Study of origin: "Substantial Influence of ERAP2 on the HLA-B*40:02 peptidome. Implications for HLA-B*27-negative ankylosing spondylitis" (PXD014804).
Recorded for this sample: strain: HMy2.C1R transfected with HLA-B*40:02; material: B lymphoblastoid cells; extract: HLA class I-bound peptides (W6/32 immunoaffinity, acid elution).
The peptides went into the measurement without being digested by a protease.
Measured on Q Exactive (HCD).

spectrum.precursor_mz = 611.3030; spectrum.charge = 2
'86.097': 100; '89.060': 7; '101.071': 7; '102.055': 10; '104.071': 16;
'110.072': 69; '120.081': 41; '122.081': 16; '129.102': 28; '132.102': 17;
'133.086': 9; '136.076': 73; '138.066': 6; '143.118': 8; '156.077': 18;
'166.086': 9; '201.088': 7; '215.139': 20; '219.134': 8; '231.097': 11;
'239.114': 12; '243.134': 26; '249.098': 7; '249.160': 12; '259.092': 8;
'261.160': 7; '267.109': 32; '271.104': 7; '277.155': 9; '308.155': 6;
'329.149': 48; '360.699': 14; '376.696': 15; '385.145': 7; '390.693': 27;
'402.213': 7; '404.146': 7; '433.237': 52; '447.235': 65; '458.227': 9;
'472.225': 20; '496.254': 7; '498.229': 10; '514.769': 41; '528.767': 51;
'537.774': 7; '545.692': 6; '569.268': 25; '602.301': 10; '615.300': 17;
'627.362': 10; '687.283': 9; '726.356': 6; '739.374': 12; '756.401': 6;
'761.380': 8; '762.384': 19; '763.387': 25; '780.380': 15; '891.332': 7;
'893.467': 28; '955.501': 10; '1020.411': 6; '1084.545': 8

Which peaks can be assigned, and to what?
86.10: immonium L/I, 102.06: immonium E, 110.07: immonium H, 120.08: immonium F, 136.08: immonium Y, 166.09: y1, 231.10: ET internal, 239.11: a2, 249.10: b2-18, 249.16: IY-28 internal, 261.16: FI internal, 267.11: b2, 277.16: IY internal, 308.16: b5-18(2+), 329.15: y2, 390.69: b6(2+), 447.24: b7(2+), 496.25: b4, 528.77: b8(2+), 602.30: precursor-18(2+), 615.30: b5-18, 726.36: y5, 780.38: b6, 893.47: b7, 955.50: y7, 1084.55: y8

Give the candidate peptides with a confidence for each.
HETKHFIYF - probable, 90%

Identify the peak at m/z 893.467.
The ion b7 accounts for m/z 893.467: the first 7 residues (HETKHFI), charge 1+.